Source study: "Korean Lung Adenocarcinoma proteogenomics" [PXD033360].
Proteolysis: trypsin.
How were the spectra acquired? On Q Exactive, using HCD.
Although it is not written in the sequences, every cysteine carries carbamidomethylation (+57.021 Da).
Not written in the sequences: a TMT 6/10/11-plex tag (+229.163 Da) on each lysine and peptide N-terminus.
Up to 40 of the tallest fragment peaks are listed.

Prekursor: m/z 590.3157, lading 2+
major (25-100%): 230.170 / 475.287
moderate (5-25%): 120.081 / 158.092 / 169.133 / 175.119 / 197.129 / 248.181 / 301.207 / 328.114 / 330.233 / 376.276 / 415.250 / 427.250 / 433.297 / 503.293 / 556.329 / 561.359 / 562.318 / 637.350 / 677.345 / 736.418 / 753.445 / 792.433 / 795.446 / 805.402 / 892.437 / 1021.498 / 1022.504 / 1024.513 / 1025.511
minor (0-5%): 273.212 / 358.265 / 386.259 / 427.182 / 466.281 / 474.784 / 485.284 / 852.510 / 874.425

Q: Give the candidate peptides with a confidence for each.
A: {"ANFDQSLR": 0.90}

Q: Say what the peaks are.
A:
120.081  imm. F
158.092  y1-NH3
175.119  y1
230.170  cleaved tag
273.212  a1
301.207  b1
415.250  b2
485.284  y4-H2O
503.293  y4
562.318  b3
677.345  b4
805.402  b5
874.425  b6-H2O
892.437  b6

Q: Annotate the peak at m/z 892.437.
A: m/z: 892.437 | Ion: b6 | Description: the first 6 residues (ANFDQS), charge 1+

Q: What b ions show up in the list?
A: b1, b2, b3, b4, b5 and b6.